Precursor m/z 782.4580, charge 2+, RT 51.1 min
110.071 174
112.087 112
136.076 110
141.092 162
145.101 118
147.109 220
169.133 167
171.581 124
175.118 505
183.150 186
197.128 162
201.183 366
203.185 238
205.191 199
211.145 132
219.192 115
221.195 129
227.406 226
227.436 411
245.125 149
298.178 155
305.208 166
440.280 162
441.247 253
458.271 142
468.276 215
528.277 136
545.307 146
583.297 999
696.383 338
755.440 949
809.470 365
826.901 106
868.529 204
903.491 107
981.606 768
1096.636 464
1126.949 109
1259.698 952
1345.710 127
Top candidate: [+304.2054]-YDILPLSPVSR
Confidence: 99%
Modified residues: an iTRAQ 8-plex tag on the N-terminus; Calculated monoisotopic mass: 1562.8975 Da; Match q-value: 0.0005
Annotation: 112.087 -> imm. R-NH3 | 136.076 -> imm. Y | 169.133 -> int(PV-CO) | 175.118 -> y1 | 183.150 -> int(LP-CO) | 197.128 -> int(PV) | 211.145 -> int(LP) | 245.125 -> y2-NH3 | 298.178 -> int(PLS) | 440.280 -> a1 | 441.247 -> y4-NH3 | 458.271 -> y4 | 468.276 -> b1 | 528.277 -> y5-NH3 | 545.307 -> y5 | 583.297 -> b2 | 696.383 -> b3 | 755.440 -> y7 | 809.470 -> b4 | 868.529 -> y8 | 981.606 -> y9 | 1096.636 -> y10

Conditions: Taxon: Capra hircus. Recorded for this sample: strain: Anhui white goat; material: ovary; itraq mix: prepubertal and pubertal ovaries. Digestion: trypsin. Instrument used: Q Exactive HF.